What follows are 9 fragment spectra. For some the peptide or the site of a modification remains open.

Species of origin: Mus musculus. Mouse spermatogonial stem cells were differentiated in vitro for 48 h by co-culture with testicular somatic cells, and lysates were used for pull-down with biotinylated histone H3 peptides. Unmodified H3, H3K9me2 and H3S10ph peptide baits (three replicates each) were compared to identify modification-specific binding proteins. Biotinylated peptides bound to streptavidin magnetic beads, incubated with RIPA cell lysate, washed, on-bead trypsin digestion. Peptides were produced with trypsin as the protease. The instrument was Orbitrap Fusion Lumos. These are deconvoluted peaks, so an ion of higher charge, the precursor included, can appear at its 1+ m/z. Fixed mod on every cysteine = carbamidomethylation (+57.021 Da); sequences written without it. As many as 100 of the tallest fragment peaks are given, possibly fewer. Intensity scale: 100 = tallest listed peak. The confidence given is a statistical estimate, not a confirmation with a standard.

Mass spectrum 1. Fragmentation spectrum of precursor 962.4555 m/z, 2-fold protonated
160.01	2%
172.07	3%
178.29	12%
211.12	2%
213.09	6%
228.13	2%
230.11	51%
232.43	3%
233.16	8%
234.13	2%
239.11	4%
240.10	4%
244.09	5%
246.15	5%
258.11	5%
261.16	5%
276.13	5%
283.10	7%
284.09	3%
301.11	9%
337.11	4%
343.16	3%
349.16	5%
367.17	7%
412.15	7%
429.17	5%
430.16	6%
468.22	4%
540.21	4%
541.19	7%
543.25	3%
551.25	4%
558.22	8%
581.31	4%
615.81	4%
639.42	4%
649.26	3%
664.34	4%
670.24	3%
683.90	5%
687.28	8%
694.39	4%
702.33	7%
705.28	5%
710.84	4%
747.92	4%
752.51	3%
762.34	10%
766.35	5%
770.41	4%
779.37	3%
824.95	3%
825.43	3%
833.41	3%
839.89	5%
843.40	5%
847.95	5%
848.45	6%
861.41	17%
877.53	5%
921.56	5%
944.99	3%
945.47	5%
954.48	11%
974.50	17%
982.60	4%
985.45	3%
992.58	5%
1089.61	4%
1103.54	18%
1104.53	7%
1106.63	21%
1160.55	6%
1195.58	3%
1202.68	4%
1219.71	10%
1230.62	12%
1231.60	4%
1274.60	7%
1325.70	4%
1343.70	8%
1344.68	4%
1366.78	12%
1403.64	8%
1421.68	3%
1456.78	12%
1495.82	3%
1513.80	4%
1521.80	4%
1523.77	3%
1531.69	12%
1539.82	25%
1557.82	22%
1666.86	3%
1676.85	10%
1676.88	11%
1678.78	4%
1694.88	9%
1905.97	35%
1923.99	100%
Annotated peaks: none
Best hit: no reliable match

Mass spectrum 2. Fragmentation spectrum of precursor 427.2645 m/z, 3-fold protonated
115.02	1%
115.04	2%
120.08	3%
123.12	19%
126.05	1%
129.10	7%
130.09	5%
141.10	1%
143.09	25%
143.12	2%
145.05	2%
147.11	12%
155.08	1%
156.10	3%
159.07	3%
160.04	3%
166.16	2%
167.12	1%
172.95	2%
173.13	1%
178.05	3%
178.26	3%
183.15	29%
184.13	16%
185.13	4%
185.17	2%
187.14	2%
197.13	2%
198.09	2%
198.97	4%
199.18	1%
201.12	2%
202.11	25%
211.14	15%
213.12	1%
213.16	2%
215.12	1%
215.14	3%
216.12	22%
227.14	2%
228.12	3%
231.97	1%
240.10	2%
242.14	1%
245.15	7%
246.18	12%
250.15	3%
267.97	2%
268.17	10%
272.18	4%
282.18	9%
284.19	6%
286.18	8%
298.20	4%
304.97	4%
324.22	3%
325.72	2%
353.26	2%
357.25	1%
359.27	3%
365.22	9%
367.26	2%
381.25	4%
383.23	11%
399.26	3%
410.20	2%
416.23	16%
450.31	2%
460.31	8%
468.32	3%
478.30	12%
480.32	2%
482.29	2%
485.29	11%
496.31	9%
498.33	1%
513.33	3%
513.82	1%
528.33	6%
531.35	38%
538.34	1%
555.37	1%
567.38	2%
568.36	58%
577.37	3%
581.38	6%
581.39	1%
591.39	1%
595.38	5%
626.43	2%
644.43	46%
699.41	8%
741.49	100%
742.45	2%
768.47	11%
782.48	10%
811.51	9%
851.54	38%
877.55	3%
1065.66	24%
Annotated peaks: none
Best hit: unknown

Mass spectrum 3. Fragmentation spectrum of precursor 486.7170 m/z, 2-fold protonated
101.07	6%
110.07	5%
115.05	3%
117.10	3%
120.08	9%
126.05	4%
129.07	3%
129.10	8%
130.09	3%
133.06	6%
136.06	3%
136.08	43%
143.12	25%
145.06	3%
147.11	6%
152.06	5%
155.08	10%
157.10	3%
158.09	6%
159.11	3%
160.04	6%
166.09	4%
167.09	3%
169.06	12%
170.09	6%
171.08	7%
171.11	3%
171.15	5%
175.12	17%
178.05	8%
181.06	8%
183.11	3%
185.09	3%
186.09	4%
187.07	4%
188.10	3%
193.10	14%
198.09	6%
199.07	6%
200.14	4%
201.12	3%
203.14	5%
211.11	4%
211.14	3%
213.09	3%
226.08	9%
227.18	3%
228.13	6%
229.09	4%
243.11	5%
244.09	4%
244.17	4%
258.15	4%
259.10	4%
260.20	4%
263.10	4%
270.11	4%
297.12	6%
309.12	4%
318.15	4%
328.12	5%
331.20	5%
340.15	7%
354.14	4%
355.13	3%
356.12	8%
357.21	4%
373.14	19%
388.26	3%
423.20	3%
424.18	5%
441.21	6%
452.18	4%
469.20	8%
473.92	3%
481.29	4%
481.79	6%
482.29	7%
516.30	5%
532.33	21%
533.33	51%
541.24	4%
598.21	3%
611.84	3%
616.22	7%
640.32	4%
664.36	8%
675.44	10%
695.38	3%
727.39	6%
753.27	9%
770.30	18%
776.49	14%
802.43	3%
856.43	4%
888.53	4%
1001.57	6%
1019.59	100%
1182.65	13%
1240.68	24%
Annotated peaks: none
Best hit: no confident match

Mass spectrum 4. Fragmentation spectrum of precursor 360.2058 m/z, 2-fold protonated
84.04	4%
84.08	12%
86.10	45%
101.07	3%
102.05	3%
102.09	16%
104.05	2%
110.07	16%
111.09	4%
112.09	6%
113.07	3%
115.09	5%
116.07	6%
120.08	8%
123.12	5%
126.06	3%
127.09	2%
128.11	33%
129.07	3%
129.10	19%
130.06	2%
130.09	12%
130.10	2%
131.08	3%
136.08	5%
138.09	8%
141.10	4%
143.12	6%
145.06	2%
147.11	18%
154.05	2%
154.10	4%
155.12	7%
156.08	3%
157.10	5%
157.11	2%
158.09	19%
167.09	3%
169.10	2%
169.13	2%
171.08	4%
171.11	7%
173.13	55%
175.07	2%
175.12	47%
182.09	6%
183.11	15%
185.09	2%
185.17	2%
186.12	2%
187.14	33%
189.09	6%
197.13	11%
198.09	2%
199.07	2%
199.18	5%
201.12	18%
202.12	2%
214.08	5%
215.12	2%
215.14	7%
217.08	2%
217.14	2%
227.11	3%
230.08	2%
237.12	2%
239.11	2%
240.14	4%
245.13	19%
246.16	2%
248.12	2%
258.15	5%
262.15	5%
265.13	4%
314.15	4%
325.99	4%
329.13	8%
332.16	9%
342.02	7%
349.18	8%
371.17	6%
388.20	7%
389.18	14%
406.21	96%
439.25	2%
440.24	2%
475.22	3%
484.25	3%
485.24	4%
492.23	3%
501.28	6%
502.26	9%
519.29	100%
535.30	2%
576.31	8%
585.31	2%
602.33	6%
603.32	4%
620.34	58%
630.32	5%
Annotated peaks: immonium L/I (86.10); immonium R-NH3 (112.09); internal LG-CO (143.12); internal GS (145.06); y1-H2O (157.11); y1-NH3 (158.09); internal LG (171.11); a2 (173.13); internal SS (175.07); y1 (175.12); b2-H2O (183.11); internal TL-CO (187.14); internal TL-H2O (197.13); b2 (201.12); internal TL (215.14); internal LGS-H2O (240.14); y2-NH3 (245.13); internal LGS (258.15); y2 (262.15); y3-NH3 (332.16); y3 (349.18); y4-H2O (388.20); y4-NH3 (389.18); y4 (406.21); y5-H2O (501.28); y5-NH3 (502.26); y5 (519.29); y6-H2O (602.33); y6-NH3 (603.32); y6 (620.34)
Best hit: VTLGSSR
Confidence: probable
Other possibilities: none
PTMs: none; Theoretical neutral mass: 718.3974 Da; Intensity explained: 64%; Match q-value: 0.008

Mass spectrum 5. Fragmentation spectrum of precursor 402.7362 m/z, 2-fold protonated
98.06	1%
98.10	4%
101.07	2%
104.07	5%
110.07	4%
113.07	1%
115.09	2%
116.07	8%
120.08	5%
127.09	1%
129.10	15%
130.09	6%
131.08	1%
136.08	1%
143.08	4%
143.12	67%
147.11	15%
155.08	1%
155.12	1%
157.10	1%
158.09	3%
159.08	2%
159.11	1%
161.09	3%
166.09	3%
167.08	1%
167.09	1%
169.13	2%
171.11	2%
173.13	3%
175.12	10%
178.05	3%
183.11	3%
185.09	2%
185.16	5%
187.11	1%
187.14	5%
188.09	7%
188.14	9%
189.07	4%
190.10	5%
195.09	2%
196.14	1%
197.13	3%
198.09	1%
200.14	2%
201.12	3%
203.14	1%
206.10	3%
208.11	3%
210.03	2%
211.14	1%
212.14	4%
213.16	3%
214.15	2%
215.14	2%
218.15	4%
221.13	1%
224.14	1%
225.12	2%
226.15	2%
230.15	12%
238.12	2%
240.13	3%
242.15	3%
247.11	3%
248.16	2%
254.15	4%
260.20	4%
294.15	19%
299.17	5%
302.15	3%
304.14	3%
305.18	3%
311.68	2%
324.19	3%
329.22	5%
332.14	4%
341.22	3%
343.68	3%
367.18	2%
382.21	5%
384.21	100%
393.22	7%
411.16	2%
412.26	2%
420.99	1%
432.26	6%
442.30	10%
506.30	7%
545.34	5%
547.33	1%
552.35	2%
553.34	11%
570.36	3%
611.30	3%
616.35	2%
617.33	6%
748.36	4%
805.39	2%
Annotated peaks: none
Best hit: unknown

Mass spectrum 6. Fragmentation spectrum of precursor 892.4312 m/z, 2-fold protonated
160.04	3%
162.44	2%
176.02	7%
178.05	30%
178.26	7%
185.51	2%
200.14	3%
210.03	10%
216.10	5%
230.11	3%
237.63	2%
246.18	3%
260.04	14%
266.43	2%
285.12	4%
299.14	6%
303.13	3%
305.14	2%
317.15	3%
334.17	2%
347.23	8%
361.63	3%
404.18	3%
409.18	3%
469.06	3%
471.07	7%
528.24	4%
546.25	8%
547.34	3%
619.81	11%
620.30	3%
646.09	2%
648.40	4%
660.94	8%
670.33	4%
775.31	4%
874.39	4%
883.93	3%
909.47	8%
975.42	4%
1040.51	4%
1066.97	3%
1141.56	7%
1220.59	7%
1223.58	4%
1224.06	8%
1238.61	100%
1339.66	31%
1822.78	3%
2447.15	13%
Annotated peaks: none
Best hit: unknown

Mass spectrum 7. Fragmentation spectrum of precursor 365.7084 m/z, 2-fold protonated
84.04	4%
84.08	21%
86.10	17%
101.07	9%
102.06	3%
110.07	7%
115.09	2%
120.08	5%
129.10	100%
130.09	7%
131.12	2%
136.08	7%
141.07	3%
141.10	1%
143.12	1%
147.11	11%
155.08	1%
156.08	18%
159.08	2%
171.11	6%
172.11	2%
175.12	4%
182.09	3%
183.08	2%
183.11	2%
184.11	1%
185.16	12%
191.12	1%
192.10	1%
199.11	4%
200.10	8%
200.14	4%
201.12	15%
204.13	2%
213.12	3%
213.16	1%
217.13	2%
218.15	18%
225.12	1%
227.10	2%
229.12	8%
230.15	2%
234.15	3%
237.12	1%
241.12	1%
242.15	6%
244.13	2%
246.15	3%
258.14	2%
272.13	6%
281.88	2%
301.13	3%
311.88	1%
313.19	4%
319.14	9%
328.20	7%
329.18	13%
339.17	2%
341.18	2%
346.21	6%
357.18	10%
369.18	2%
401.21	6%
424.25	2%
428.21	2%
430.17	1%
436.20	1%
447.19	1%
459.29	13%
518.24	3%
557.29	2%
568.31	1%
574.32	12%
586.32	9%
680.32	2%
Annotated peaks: immonium E-H2O (84.04); immonium K-NH3 (84.08); immonium L/I (86.10); immonium Q (101.07); immonium E (102.06); a2 (115.09); y1-H2O (129.10); y1-NH3 (130.09); y1 (147.11); y2-H2O (200.14); y2-NH3 (201.12); y2 (218.15); y4++ (230.15); a3 (244.13); b3 (272.13); internal IQA (313.19); y3-H2O (328.20); y3-NH3 (329.18); y3 (346.21); y4 (459.29)
Best hit: AAEIQAK
Confidence: possible
Other possibilities: none

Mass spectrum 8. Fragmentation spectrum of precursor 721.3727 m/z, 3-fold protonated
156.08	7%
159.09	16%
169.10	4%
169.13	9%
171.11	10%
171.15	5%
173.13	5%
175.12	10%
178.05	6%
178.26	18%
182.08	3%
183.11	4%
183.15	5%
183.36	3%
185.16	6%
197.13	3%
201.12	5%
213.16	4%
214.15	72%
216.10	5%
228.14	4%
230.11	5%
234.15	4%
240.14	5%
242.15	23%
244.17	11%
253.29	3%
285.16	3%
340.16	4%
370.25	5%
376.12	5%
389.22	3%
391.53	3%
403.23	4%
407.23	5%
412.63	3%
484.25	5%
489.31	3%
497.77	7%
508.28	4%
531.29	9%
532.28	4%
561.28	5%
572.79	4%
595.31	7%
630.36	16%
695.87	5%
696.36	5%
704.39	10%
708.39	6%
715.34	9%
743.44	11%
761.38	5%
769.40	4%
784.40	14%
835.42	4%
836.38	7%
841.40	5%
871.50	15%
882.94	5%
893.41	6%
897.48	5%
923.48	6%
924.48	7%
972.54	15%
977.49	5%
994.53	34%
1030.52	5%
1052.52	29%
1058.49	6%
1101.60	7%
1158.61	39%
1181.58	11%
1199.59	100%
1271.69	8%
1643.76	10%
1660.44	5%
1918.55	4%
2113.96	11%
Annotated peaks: none
Best hit: not identified

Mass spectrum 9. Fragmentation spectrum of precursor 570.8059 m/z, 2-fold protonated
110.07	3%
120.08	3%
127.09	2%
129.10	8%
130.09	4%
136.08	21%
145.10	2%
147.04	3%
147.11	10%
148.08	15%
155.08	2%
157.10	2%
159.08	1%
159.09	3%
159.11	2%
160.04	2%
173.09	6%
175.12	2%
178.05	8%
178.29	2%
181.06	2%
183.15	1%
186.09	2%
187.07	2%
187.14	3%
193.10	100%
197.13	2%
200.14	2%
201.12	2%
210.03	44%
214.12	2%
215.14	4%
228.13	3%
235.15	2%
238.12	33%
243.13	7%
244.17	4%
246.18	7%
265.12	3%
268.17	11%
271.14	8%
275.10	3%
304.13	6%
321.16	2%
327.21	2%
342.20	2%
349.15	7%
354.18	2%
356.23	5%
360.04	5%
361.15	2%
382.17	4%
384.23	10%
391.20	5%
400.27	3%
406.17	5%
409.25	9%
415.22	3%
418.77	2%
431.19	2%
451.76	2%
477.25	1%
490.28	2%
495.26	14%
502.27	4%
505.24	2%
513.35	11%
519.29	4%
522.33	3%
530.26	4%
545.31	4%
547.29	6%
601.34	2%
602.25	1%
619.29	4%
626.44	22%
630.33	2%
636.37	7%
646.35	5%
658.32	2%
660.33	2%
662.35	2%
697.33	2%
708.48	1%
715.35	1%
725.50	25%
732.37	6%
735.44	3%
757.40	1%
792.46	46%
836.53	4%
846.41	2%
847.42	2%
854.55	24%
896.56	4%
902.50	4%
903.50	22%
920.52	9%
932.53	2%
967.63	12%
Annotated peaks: none
Best hit: not identified